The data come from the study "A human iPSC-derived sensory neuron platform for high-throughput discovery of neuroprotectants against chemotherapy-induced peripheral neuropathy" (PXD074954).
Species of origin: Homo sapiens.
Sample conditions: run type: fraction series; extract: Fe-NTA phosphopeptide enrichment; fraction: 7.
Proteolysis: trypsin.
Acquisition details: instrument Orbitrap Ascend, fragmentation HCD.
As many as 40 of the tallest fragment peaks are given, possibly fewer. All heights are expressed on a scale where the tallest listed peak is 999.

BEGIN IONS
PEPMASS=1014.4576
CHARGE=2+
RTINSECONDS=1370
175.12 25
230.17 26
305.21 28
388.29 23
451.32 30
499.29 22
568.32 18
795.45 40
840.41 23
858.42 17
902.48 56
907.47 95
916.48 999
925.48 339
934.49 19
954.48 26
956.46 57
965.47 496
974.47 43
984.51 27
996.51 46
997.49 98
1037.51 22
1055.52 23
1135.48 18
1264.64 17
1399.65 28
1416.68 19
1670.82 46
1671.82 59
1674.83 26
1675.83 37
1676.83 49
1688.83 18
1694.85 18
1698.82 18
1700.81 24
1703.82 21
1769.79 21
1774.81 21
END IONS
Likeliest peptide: (tmtpro)-GHS(ph)ERS(ph)DTNEK(tmtpro) (0.85) or none of these (0.15)
Modified residues: a TMTpro tag on the N-terminus, phosphorylation on S3, phosphorylation on S6 and a TMTpro tag on K11 | Molecular formula: C64[13C]14H130N20[15N]4O34P2 | Calculated mass: 2026.9008 Da | Mass error: -0.1 ppm | Bond coverage: 3 of 10 | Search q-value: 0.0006 | Taxon: Homo sapiens | Precursor neutral mass: 2026.901 Da | Residues whose order the peaks leave open: G1-H2, S3-D7, T8-E10
Peak labels:
m/z 305.21: whole tag
m/z 451.32: y1
m/z 499.29: b2
m/z 568.32: b3-H3PO4
m/z 795.45: y4
m/z 965.47: precursor-H3PO4^2
m/z 1135.48: b7-H3PO4
m/z 1264.64: y8-H3PO4